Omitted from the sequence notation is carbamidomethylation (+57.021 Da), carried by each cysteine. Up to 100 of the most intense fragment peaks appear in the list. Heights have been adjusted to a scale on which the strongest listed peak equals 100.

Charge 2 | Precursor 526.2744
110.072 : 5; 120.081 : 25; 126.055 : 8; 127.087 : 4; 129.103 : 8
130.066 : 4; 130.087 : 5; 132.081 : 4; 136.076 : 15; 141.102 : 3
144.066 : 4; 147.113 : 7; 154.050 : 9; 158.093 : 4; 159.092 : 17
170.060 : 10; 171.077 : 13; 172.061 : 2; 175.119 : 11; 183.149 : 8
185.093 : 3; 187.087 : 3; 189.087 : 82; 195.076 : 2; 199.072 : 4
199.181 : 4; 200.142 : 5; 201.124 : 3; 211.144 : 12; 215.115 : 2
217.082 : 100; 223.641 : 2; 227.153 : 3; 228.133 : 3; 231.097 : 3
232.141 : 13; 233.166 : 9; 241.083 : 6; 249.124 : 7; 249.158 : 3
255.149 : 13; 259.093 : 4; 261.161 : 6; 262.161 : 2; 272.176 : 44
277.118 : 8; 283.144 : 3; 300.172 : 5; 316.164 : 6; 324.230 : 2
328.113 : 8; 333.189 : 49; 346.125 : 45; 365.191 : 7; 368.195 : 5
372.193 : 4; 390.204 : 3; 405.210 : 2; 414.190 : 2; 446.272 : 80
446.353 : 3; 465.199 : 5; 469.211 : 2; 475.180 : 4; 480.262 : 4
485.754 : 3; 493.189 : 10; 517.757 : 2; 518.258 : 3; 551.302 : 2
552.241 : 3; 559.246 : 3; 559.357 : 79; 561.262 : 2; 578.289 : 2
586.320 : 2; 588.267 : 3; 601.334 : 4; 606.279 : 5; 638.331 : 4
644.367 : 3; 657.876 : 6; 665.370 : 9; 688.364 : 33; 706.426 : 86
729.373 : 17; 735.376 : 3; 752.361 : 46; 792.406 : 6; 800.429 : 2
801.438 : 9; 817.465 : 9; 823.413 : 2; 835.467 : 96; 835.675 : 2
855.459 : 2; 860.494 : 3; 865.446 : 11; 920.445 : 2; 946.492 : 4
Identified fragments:
175.119,y1
232.141,y2
333.189,y3
446.272,y4
223.641,y4^2
559.357,y5
706.426,y6
835.467,y7
217.082,b2
346.125,b3
493.189,b4
606.279,b5
158.093,y1-NH3
215.115,y2-NH3
316.164,y3-NH3
817.465,y7-H2O
946.492,y8-H2O
199.072,b2-H2O
328.113,b3-H2O
475.180,b4-H2O
588.267,b5-H2O
189.087,a2
465.199,a4
517.757,prec-NH3^2
233.166,FL-CO internal
249.124,EF-CO internal
261.161,FL internal
277.118,EF internal
372.193,EFL-H2O internal
390.204,EFL internal
120.081,imm F
518.258,prec-NH3^2 M+1
Candidate peptides:
1) SEEFLITGR, high, 99%
Elemental formula: C46H74N12O16
Calculated mass: 1050.5346 Da
Precursor mass error: -0.3 ppm
Explained intensity: 63%
Backbone bonds with an ion: 7 of 8
Another precursor seems to contribute: EEGPSAFWK (2+), giving y1 147.113, b2 259.093, y3 480.262, y4 551.302, y5 638.331, y7 792.406

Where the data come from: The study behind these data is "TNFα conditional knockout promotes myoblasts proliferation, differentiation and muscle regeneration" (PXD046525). The sample was prepared from Mus musculus. Experimental condition: material: primary myoblasts; genotype: floxed control (Tnf flox); time: 2 days differentiation; extract: nuclear protein fraction. Proteins were cut into peptides with trypsin. Data were collected with HCD fragmentation on Orbitrap Exploris 480.